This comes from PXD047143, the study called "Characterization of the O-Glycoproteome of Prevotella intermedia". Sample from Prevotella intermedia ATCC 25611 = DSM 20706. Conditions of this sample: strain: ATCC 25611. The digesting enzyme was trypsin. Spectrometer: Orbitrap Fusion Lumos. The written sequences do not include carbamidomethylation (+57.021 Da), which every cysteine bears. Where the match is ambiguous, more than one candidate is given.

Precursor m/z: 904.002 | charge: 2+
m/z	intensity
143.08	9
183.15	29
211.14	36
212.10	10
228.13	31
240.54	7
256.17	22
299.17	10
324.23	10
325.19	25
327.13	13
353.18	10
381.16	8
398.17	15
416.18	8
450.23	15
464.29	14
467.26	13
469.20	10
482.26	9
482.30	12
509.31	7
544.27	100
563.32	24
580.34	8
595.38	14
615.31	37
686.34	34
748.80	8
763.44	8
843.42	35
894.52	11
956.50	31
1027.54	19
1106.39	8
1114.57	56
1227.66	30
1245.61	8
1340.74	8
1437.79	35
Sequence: no peptide assigned
Precursor neutral mass: 1805.989 Da